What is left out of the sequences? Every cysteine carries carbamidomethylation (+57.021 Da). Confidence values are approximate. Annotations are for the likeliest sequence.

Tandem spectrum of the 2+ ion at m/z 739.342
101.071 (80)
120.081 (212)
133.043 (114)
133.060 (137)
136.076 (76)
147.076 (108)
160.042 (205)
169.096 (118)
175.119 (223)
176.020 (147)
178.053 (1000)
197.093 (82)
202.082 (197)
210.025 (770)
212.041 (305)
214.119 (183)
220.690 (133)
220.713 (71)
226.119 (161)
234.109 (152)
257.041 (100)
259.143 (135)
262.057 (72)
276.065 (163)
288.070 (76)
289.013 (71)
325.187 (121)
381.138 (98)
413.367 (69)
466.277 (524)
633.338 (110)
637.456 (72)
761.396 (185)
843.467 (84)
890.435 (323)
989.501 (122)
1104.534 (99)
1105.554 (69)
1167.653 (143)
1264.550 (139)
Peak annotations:
  101.071 imm Q
  133.043 imm C(cam)
  175.119 y1
  197.093 b2-NH3
  214.119 b2
  633.338 y5
  761.396 y6
  890.435 y7
  989.501 y8
  1104.534 y9
First choice: VNCDVEQDIVMR - secure
Chemical formula: C59H100N18O22S2
Matched intensity: 21%
Bond coverage: 7 of 11

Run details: The enzyme used for digestion was trypsin. The data come from Orbitrap Fusion. Processing: isotope clusters collapsed and converted to charge 1; other peaks left as measured.